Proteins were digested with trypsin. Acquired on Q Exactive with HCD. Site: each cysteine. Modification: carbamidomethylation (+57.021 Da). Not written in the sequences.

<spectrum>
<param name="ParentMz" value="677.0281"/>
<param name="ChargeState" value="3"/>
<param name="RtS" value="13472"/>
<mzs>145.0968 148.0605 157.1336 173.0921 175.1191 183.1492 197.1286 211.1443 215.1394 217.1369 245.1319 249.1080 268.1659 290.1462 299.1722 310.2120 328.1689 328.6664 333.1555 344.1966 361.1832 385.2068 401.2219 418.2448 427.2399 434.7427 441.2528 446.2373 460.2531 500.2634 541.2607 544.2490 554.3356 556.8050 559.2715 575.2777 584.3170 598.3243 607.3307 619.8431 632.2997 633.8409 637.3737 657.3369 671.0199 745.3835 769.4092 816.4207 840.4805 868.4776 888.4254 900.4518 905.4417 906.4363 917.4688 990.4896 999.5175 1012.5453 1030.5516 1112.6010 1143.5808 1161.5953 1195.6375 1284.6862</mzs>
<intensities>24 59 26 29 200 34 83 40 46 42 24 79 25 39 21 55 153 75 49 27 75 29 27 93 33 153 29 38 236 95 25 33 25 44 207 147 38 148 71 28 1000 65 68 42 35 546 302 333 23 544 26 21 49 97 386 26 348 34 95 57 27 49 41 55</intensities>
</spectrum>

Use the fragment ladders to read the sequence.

For precursor m/z 677.0281 and charge 3+: neutral mass 2028.062 Da.

y ladder as read from the C-terminus, with water plus a proton (19.018) as the base:
y1 175.1191: +156.1013 = R
y2 290.1462: +115.0271 = D
y3 361.1832: +71.0370 = A
y4 460.2531: +99.0699 = V
y5 575.2777: +115.0246 = D
y6 632.2997: +57.0220 = G
y7 745.3835: +113.0838 = L/I
y8 816.4207: +71.0372 = A
y9 917.4688: +101.0481 = T
y10 1030.5516: +113.0828 = L/I
y11 1161.5953: +131.0437 = M
Taking the last y ion from MH+ leaves 867.47 = a gap, left open

The b-ion series, read from the N-terminus, with a start of 1.007 (one proton):
b ion 559.2715: +558.2642 = a gap, left open
b ion 769.4092: +210.1377 = a gap (could be L/I + P, in either order)
b ion 868.4776: +99.0684 = V
b ion 999.5175: +131.0399 = M
b ion 1112.6010: +113.0835 = L/I
b ion 1284.6862: +172.0852 = a gap (could be A + T, in either order)

Combined: {558.2642}{210.1377}VMLTALGDVADR. These steps give only the mass of each gap. Read L as L or I.

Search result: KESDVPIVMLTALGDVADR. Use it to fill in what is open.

The gap of 558.2642 is KESDV, calculated 558.265.
The gap of 210.1377 is PI, calculated 210.137.
Calculated mass 2028.056 Da; observed 2028.062 Da.

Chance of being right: 99%
Peak annotations: 173.0921 [b3^2], 175.1191 [y1], 183.1492 [internal PI-28], 197.1286 [internal VP], 211.1443 [internal PI], 215.1394 [internal LT], 217.1369 [internal ML-28], 245.1319 [internal ML], 290.1462 [y2], 310.2120 [internal VPI], 328.6664 [b6^2], 361.1832 [y3], 385.2068 [b7^2], 434.7427 [b8^2], 441.2528 [internal PIVM], 460.2531 [y4], 500.2634 [b9^2], 541.2607 [b5-18], 554.3356 [internal PIVML], 556.8050 [b10^2], 559.2715 [b5], 575.2777 [y5], 598.3243 [b11-18^2], 607.3307 [b11^2], 632.2997 [y6], 633.8409 [b12-18^2], 671.0199 [precursor-18^3], 745.3835 [y7], 769.4092 [b7], 816.4207 [y8], 840.4805 [a8], 868.4776 [b8], 917.4688 [y9], 999.5175 [b9], 1012.5453 [y10-18], 1030.5516 [y10], 1112.6010 [b10], 1143.5808 [y11-18], 1161.5953 [y11], 1195.6375 [b11-18], 1284.6862 [b12]